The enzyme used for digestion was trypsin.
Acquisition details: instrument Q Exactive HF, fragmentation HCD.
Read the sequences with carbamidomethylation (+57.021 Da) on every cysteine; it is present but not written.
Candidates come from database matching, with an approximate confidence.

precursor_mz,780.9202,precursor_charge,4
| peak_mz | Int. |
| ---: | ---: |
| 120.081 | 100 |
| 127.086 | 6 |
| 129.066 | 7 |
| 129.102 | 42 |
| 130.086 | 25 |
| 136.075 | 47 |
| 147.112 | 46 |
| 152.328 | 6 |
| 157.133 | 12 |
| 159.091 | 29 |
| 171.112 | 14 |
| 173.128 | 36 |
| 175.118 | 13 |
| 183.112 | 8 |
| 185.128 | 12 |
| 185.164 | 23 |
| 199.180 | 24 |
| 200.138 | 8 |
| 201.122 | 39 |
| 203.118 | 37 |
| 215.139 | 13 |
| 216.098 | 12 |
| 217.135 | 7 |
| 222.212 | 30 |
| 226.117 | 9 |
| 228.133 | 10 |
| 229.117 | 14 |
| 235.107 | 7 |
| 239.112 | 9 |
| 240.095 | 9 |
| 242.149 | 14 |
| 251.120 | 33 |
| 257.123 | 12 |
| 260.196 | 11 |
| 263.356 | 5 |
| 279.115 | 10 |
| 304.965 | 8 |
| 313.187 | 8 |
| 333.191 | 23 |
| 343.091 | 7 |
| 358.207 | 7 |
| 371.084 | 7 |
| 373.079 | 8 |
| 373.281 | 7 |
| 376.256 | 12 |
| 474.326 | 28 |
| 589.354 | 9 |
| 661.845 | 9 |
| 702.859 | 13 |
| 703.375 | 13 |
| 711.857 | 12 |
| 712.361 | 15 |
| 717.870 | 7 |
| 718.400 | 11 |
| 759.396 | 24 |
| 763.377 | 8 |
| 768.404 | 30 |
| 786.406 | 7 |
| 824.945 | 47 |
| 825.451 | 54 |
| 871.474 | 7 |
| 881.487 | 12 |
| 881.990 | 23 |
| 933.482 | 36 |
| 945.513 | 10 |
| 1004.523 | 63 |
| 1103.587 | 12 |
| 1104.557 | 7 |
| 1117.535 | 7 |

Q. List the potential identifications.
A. ALQSDKEVEAHLTLLLQQVASQEN(+0.98)TLLK
Estimated confidence: 0.98

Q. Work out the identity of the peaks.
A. 147.112 is y1+ +K, 260.196 is y2+ +L, 373.281 is y3+ +L, 474.326 is y4+ +T, 589.354 is y5+ +N(+0.98), 718.400 is y6+ +E, 933.482 is y8+ +SQ, 1004.523 is y9+ +A, 1103.587 is y10+ +V, 185.128 is b2+ +AL, 313.187 is b3+ +Q, 711.857 is b13++, 768.404 is b14++ +L, 824.945 is b15++ +L, 881.487 is b16++ +L, 945.513 is b17++ +Q, 129.102 is y1-H2O+, 130.086 is y1-NH3+, 702.859 is b13-H2O++, 759.396 is b14-H2O++, 157.133 is a2+, 712.361 is b13++ iso1, 825.451 is b15++ iso1, 881.990 is b16++ iso1